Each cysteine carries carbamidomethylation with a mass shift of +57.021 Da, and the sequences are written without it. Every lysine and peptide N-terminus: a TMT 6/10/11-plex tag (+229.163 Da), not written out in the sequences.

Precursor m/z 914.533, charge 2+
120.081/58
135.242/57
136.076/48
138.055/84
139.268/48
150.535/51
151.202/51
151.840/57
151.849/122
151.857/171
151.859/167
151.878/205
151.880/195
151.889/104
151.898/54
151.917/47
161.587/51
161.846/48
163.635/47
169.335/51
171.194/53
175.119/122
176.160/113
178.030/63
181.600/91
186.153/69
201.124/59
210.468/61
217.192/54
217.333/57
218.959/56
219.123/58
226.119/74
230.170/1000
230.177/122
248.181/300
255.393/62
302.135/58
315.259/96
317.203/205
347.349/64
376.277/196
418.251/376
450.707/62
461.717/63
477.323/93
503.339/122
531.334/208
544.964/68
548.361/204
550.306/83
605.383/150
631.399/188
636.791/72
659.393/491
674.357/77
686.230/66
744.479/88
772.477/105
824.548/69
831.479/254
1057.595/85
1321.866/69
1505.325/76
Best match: STLQLPQPEGATK
Assignment confidence: 99%
Modifications: only the fixed ones | Elemental formula: C75[13C]8H140N18[15N]2O25 | Monoisotopic mass: 1827.0508 Da | Bonds covered: 10 of 12 | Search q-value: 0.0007 | From protein: Regulating synaptic membrane exocytosis protein 3 (Rims3, Q9JIR3) | Protein positions: 65-77 | Protein's organism: Rattus norvegicus | Precursor neutral mass: 1827.051 Da | Order not fixed by the main ion series: P6-Q7, P8-E9
Annotation: y1 376.277 | y2 477.323 | y3 548.361 | y4 605.383 | y6 831.479 | b1 317.203 | b2 418.251 | b3 531.334 | b4 659.393 | b5 772.477 | a3 503.339 | a4 631.399 | a5 744.479 | whole tag 230.170

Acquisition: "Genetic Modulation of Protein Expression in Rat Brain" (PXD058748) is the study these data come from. The biological source of the sample is Rattus norvegicus. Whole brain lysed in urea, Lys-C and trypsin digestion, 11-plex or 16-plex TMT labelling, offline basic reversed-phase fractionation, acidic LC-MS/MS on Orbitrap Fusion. Experimental condition: material: whole brain. enzyme=trypsin. The spectra come from Orbitrap Fusion, and fragmentation was by HCD.